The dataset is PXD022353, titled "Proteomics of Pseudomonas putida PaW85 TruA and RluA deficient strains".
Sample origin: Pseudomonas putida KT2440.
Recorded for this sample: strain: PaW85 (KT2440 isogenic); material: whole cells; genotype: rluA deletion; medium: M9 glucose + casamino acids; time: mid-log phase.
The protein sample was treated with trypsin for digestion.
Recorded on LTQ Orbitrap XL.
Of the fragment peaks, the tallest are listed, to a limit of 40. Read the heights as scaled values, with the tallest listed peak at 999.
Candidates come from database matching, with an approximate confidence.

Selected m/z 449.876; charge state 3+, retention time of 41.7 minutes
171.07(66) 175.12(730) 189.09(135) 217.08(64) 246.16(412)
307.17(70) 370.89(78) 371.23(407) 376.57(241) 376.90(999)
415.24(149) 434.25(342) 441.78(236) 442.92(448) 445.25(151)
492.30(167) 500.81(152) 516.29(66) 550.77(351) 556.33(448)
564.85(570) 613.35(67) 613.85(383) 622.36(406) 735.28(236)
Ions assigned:
y(1)	175.12
y(4)	445.25
y(5)	516.29
y(6)	613.35
y(6)²⁺	307.17
b(6)	735.28
Peptide call: KC(cam)EMADPAAAQR
Confidence: 90%
Modifications: carbamidomethylation on C2 | Chemical formula: C53H90N18O19S2 | Share of listed intensity explained: 18% | Backbone bonds with an ion: 4 of 11 | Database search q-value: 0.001 | Source protein: Cys-tRNA(Pro)/Cys-tRNA(Cys) deacylase (ybaK, Q88NX6) | Species: Pseudomonas putida | Observed mass: 1346.606 Da | Stretches of unproven order: K1-D6, A9-Q11